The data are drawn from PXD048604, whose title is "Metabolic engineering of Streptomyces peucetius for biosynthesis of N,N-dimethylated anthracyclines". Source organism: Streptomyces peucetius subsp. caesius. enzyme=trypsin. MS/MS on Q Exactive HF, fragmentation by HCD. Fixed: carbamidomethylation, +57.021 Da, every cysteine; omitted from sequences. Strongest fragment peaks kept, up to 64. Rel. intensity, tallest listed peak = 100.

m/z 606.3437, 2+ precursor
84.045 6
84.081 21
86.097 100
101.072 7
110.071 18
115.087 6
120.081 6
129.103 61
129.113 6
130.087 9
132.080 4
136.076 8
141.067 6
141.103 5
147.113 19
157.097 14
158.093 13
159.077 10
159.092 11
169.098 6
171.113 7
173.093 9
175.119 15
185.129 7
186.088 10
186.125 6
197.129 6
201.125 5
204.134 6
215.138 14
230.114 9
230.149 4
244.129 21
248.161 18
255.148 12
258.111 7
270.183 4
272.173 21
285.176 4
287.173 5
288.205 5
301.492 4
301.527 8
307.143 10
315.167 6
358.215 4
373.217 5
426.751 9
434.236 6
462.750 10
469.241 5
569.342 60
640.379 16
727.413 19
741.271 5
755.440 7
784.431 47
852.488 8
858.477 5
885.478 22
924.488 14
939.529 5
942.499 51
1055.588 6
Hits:
1) GVIGTGSAPVTPR, very high, 99%
Modified residues: none | Theoretical neutral mass: 1210.6670 Da | Precursor error: +4.8 ppm | Backbone bonds with an ion: 10 of 12 | Order taken from the database: G1-V2, P9-V10
Peak assignments: L/I immonium at 86.097; a_2 at 129.103; y_5 at 569.342; y_10 at 942.499; y_8 at 784.431; y_9 at 885.478; y_2 at 272.173; y_7 at 727.413; y_6 at 640.379; y_1 at 175.119; y_10-H2O at 924.488; b_2 at 157.097; y_1-NH3 at 158.093; y_2-NH3 at 255.148; y_10-H2O++ at 462.750; int(GT) at 159.077; int(IG) at 171.113; y_11 at 1055.588; y_9-H2O++ at 434.236; int(PV) at 197.129; int(GT-H2O) at 141.067; int(AP) at 169.098; R immonium at 129.113; y_3 at 373.217; int(AP-CO) at 141.103; int(VT) at 201.125; b_3 at 270.183